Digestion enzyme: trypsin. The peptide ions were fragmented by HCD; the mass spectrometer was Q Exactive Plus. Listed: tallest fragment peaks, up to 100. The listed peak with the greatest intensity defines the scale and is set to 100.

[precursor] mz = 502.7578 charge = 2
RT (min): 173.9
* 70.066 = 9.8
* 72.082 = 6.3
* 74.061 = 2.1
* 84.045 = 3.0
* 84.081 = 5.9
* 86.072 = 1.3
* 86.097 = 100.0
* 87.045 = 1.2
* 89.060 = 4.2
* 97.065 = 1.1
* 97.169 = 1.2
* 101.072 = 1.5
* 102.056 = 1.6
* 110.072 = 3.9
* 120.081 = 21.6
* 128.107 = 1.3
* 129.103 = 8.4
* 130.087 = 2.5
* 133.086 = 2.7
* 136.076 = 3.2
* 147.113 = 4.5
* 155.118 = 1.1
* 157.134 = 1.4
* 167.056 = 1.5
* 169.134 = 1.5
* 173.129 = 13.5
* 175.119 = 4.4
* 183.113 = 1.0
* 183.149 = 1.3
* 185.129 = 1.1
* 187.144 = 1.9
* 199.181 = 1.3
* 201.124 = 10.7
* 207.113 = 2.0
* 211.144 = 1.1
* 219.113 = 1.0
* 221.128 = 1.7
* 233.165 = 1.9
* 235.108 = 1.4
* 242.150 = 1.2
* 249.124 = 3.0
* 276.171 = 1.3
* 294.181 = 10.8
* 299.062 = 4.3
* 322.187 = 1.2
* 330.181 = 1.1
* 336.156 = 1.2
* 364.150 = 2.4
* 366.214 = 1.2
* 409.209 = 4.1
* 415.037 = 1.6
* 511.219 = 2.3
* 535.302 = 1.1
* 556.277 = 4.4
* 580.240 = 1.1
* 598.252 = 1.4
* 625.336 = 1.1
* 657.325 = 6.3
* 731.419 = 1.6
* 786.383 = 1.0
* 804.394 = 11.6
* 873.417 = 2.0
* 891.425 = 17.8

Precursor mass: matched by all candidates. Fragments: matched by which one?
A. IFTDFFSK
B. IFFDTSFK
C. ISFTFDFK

C
Matches among the b and y ions: 2 for A, 3 for B and 8 for C.

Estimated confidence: very high
Annotated peaks: {"y1 +K": 147.113, "y2 +F": 294.181, "y3 +D": 409.209, "y4 +F": 556.277, "y5 +T": 657.325, "y6 +F": 804.394, "y7 +S": 891.425, "b2 +IS": 201.124, "y1-H2O": 129.103, "y1-NH3": 130.087, "y2-H2O": 276.171, "y6-H2O": 786.383, "y7-H2O": 873.417, "b2-H2O": 183.113, "b3-H2O": 330.181, "a2": 173.129, "internal-SF-CO": 207.113, "internal-FT-CO": 221.128, "internal-SF": 235.108, "internal-FT": 249.124, "internal-SFT": 336.156, "internal-TFD": 364.150, "internal-FTFD": 511.219, "imm. T": 74.061, "imm. K-NH3": 84.081, "imm. L/I": 86.097, "imm. F": 120.081}